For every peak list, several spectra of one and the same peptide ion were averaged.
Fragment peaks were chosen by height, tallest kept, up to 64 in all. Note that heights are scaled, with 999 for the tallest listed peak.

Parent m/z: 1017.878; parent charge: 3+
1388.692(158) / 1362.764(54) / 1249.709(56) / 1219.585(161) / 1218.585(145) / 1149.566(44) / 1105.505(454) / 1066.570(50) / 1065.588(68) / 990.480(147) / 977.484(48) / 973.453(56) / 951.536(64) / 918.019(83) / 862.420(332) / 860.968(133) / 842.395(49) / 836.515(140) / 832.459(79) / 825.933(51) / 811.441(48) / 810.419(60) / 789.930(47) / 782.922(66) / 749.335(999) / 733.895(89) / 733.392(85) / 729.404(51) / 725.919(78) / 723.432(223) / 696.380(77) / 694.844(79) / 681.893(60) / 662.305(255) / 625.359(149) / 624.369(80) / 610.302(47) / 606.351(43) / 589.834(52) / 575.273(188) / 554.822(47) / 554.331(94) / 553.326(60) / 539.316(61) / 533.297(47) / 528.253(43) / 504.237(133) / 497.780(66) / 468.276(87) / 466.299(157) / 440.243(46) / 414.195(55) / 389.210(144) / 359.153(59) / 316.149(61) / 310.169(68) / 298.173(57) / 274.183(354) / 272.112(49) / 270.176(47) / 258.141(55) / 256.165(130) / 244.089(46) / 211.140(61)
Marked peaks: y7 749.335; y10 1105.505; y2 274.183; y8 862.420; y6 662.305; b8 723.432; y5 575.273; y11 isotope 1219.585; y13 1388.692; b5 466.299; y9 990.480; y11 1218.585; y3 389.210; b9 836.515; y4 504.237; b3 256.165; internal-PLSAV 468.276; b7 624.369; y13^2 694.844; b11 1065.588; b10 951.536; internal-LSD 316.149; internal-PL 211.140; b6 553.326; internal-SDVG 359.153; internal-PLS 298.173; y9-NH3 973.453; b13 1249.709; internal-SAV 258.141; internal-DNLA 414.195; internal-VGL 270.176; internal-DQ 244.089; b7-H2O 606.351
Ranked matches: {"ALAPLSAVLDNLALSDVGLLDQISSADDVR": "very strong, 99%"}
Elemental formula: C132H223N35O47 | Intensity explained: 72% | Bonds covered: 20 of 29

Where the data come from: Taxonomy: Zea mays. Fragmentation = CID.